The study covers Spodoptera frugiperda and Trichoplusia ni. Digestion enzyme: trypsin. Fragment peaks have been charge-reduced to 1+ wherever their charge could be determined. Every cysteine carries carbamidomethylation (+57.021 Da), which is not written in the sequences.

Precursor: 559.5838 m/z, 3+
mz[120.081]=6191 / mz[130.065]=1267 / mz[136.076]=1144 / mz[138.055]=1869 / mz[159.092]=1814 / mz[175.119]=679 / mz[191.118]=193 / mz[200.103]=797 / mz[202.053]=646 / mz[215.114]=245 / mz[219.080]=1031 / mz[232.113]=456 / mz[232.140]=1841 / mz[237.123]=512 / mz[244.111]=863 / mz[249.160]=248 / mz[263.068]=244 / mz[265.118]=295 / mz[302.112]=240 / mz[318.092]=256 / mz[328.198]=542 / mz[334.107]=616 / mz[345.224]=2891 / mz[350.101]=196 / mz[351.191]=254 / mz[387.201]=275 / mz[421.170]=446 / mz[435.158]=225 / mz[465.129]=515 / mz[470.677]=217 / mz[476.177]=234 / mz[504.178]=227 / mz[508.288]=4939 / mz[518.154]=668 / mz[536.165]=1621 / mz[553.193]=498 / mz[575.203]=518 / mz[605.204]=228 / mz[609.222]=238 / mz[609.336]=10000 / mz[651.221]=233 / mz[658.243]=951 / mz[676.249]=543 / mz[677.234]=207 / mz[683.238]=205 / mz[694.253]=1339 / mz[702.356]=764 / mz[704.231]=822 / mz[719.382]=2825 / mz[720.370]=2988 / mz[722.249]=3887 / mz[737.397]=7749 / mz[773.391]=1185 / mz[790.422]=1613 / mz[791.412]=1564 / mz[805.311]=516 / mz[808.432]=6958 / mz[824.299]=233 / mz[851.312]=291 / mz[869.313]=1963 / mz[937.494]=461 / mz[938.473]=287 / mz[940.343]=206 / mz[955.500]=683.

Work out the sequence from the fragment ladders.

The neutral mass calculated from the precursor m/z 559.5838 and charge 3+ is 1675.730 Da.

y-ion ladder, read starting at the C-terminus, from H2O plus a proton (19.018):
y1 175.119: +156.101 = R
y2 232.140: +57.021 = G
y3 345.224: +113.084 = L/I
y4 508.288: +163.064 = Y
y5 609.336: +101.048 = T
y6 737.397: +128.061 = Q
y7 808.432: +71.035 = A
y8 955.500: +147.068 = F
Step from the final y ion to the whole peptide (MH+): 721.24 = a stretch that the mass alone does not identify

The b series goes from the N-terminus, and its starting value is a proton (1.007):
b2 219.080: +218.073 = a gap, perhaps A + M(+15.99), or M + S
b3 334.107: +115.027 = D
b5 536.165: +202.058 = a gap, perhaps A + M, or D + S
b6 722.249: +186.084 = W
b7 869.313: +147.064 = F
b8 940.343: +71.030 = A

These singly charged ions give only part of the sequence: (218.073 Da)D(202.058 Da)WFAQTYLGR. L = Leu or Ile.

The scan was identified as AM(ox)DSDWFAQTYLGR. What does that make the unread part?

218.073 = AM(ox) (calculated 218.073)
202.058 = SD (calculated 202.059)
Its calculated mass is 1675.730 Da, and the precursor gives 1675.730.

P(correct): 99%
Identified fragments: 120.081: F immonium, 136.076: Y immonium, 159.092: W immonium, 175.119: y1, 200.103: int(AQ), 215.114: y2-17, 219.080: b2, 232.140: y2, 237.123: int(TY-28), 263.068: int(M(ox)D), 265.118: int(TY), 302.112: int(DW), 318.092: int(DSD), 328.198: y3-17, 334.107: b3, 345.224: y3, 350.101: int(M(ox)DS), 465.129: int(M(ox)DSD), 508.288: y4, 518.154: b5-18, 536.165: b5, 609.336: y5, 658.243: b6-64, 694.253: a6, 704.231: b6-18, 719.382: y6-18, 720.370: y6-17, 722.249: b6, 737.397: y6, 790.422: y7-18, 791.412: y7-17, 805.311: b7-64, 808.432: y7, 869.313: b7, 937.494: y8-18, 938.473: y8-17, 940.343: b8, 955.500: y8